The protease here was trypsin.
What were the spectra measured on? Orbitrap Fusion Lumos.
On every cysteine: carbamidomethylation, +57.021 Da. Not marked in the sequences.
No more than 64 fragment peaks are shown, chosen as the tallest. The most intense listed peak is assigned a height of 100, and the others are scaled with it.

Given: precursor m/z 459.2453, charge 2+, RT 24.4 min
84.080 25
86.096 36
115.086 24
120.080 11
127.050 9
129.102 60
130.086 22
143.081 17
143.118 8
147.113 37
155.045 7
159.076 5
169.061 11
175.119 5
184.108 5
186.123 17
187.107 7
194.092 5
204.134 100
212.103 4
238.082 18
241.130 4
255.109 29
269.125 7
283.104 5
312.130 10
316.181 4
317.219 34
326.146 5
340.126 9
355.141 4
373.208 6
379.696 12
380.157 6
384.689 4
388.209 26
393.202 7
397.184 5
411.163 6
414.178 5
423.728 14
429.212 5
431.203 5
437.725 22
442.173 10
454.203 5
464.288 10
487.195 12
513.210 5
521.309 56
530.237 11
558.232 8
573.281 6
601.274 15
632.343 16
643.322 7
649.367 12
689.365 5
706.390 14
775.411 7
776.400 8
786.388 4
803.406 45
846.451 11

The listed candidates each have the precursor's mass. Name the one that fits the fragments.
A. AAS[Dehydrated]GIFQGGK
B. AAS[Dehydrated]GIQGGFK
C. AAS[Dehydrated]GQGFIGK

Selected: C, AAS[Dehydrated]GQGFIGK.

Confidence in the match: 0.90
Peak labels:
- immonium K-17, 84.080
- immonium L/I, 86.096
- a2, 115.086
- immonium F, 120.080
- int S[Dehydrated]G, 127.050
- y1-18, 129.102
- y1-17, 130.086
- b2, 143.081
- y1, 147.113
- a3, 184.108
- y2-18, 186.123
- y2-17, 187.107
- b3-18, 194.092
- y2, 204.134
- b3, 212.103
- a4, 241.130
- int S[Dehydrated]GQ, 255.109
- b4, 269.125
- int S[Dehydrated]GQG, 312.130
- y3, 317.219
- int AS[Dehydrated]GQ, 326.146
- y8-17^2, 379.696
- b5-17, 380.157
- y8^2, 388.209
- b5, 397.184
- y9^2, 423.728
- b6, 454.203
- y4, 464.288
- y5, 521.309
- a7, 573.281
- b7, 601.274
- y6-17, 632.343
- y6, 649.367
- y7-17, 689.365
- y7, 706.390
- y8, 775.411
- y9, 846.451